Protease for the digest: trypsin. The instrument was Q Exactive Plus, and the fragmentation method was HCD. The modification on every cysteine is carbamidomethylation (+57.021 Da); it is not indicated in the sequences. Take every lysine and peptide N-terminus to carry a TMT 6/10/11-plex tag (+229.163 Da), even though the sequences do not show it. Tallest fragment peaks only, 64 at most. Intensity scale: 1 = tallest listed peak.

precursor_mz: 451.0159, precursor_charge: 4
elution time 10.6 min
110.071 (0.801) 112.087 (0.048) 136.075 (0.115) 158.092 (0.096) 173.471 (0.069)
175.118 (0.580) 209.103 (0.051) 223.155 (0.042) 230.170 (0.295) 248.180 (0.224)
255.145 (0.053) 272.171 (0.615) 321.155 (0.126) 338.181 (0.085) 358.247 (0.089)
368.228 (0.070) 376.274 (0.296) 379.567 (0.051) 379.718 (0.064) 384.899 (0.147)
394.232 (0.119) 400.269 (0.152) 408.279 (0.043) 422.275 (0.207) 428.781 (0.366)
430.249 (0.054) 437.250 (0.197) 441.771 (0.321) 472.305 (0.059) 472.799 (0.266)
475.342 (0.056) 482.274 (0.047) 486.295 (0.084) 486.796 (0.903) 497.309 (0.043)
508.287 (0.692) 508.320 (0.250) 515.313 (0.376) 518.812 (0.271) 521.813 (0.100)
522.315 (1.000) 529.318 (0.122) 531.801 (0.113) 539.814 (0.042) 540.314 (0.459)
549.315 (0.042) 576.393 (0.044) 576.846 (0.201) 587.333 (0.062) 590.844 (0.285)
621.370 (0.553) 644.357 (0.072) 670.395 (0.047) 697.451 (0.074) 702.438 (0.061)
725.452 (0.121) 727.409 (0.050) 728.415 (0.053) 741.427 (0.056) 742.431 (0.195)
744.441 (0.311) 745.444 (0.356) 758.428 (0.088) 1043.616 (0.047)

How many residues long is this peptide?
11 residues in total.

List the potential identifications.
QKQEAHLAVYR
Assignment confidence: very high

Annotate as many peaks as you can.
110.07,immonium H
112.09,immonium R-NH3
136.08,immonium Y
158.09,y1-NH3
175.12,y1
209.10,int. AH
230.17,tag ion
321.16,y2-NH3
338.18,y2
358.25,b2²⁺
379.72,y6²⁺
394.23,b6³⁺
422.28,b3²⁺
437.25,y3
486.80,b4²⁺
508.29,y4
522.32,b5²⁺
590.84,b6²⁺
621.37,y5
758.43,y6
1043.62,b5

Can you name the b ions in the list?
b2, b3, b4, b5 and b6.

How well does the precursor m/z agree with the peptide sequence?
The error is -3.7 ppm, given a calculated m/z of 451.0176.